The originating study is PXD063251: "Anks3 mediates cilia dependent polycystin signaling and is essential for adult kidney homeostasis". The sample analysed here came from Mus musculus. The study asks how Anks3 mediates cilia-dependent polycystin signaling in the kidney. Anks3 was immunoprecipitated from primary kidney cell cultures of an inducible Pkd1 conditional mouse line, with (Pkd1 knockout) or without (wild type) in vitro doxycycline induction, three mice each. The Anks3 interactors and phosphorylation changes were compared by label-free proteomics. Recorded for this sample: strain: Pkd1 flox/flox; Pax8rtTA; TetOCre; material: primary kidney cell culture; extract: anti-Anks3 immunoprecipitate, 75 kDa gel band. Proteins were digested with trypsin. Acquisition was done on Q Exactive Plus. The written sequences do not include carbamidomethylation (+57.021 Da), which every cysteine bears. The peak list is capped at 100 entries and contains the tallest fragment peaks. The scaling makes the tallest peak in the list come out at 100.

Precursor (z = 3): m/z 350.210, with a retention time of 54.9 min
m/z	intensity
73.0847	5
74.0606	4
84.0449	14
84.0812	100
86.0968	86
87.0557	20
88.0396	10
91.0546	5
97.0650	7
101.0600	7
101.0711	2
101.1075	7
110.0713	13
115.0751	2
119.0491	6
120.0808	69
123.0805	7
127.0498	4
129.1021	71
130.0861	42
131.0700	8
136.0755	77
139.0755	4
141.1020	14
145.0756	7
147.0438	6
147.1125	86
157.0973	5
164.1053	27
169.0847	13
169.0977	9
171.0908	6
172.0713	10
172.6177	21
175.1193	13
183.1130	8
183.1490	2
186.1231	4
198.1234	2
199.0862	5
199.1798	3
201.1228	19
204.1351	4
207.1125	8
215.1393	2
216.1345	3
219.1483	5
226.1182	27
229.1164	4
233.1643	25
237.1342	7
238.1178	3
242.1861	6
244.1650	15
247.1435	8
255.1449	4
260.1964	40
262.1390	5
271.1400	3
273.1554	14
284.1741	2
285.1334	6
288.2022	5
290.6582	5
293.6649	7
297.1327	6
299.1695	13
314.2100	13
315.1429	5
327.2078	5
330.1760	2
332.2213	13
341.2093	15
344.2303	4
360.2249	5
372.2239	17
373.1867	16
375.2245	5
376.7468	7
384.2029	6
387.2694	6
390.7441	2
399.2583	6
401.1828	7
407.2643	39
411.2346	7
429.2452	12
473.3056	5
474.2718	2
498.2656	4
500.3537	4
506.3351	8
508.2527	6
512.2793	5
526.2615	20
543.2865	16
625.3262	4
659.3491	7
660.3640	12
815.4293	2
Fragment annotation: 147.1125 -> y(1) +K | 74.0606 -> y(1) 2+ | 260.1964 -> y(2) +I | 407.2643 -> y(3) +F | 204.1351 -> y(3) 2+ | 506.3351 -> y(4) +V | 216.1345 -> b(2) +KS | 273.1554 -> b(3) +G | 372.2239 -> b(4) +V | 429.2452 -> b(5) +G | 543.2865 -> b(6) +N | 129.1021 -> y(1)-H2O | 130.0861 -> y(1)-NH3 | 242.1861 -> y(2)-H2O | 198.1234 -> b(2)-H2O | 255.1449 -> b(3)-H2O | 411.2346 -> b(5)-H2O | 526.2615 -> b(6)-NH3 | 625.3262 -> b(7)-NH3 | 101.1075 -> a(1) | 344.2303 -> a(4) | 271.1400 -> int(VGN) | 360.2249 -> int(VFI) | 474.2718 -> int(NVFI) | 84.0812 -> imm(K-NH3) | 86.0968 -> imm(L/I) | 87.0557 -> imm(N) | 120.0808 -> imm(F)
ID: KSGVGNVFIK
Confidence: secure, 99%
Other possibilities: none close
Modified residues: none | Formula: C48H81N13O13 | Calculated mass: 1047.6077 Da | Matched intensity: 52% | Bond coverage: 8 of 9